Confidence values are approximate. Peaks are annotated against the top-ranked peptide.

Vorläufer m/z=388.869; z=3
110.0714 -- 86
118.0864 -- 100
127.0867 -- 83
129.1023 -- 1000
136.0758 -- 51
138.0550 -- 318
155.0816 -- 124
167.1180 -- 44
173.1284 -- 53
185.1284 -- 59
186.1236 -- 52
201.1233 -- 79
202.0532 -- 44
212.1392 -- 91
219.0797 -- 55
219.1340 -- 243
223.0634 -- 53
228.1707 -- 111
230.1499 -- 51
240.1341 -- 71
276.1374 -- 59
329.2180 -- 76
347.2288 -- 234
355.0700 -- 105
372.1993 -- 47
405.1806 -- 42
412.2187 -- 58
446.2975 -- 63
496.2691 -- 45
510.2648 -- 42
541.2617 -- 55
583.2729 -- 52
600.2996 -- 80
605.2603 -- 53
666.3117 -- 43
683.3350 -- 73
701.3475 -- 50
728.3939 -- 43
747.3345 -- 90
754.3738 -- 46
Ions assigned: y1 118.0864, b2-CH4SO 155.0816, y2-H2O 201.1233, b2 219.0797, y2 219.1340, y3-H2O 329.2180, y3 347.2288, int. M[+15.9949]KE 405.1806, b4-CH4SO 412.2187, y4 446.2975, b5-CH4SO 541.2617, b5 605.2603, b7-CH4SO 754.3738
Ranked matches:
- AM[+15.9949]KEENVKTV	confident, 99%
Modified residues: oxidation on M2 | Elemental formula: C48H85N13O18S | Explained intensity: 30% | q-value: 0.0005 | Organism: Homo sapiens | Neutral mass: 1163.585 Da | Order not shown by the fragments: A1-M2, K3-E5

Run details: The sample comes from Homo sapiens. Recorded for this sample: extract: HLA-I bound peptides (immunoprecipitation). The peptides were measured without protease digestion. MS instrument: Orbitrap Fusion Lumos | fragmentation: HCD.